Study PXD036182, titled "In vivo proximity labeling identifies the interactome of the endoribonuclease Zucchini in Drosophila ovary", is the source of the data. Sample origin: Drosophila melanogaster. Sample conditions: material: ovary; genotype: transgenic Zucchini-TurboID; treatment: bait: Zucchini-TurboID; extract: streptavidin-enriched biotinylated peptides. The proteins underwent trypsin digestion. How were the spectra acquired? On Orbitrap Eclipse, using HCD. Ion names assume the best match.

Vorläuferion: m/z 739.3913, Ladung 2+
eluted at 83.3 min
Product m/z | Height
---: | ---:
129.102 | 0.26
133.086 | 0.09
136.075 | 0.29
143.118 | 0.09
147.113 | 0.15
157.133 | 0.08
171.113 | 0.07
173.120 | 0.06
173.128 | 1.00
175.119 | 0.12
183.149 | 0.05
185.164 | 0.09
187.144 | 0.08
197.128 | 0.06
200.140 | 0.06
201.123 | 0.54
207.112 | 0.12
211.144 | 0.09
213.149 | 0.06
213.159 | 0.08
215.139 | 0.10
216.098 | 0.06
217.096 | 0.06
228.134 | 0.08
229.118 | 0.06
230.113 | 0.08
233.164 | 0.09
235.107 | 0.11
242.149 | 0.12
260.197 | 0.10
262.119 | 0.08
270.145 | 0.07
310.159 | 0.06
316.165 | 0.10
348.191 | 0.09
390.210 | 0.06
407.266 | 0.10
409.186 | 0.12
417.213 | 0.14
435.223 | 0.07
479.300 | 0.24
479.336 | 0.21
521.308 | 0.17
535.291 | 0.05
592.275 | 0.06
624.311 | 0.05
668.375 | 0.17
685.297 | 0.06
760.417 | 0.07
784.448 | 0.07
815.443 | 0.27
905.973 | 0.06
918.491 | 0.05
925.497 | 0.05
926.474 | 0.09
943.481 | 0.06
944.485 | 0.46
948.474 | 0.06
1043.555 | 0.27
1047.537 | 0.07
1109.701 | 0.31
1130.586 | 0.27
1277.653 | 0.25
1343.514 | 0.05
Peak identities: 147.113 -> y1; 260.197 -> y2; 407.266 -> y3; 521.308 -> y4; 668.375 -> y5; 815.443 -> y6; 944.485 -> y7; 1043.555 -> y8; 1130.586 -> y9; 1277.653 -> y10; 201.123 -> b2; 348.191 -> b3; 435.223 -> b4; 129.102 -> y1-H2O; 926.474 -> y7-H2O; 417.213 -> b4-H2O; 173.128 -> a2; 207.112 -> FS-CO internal; 217.096 -> FS-H2O internal; 229.118 -> VE internal; 235.107 -> FS internal; 262.119 -> FN internal; 409.186 -> FFN internal
Candidate: SIFSVEFFNFIK (0.99)
Modifications: none; Calculated mass: 1476.7653 Da; Error: +1.9 ppm; Explained intensity: 57%; Cleavages seen: 10 of 11; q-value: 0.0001; Taxon: Drosophila melanogaster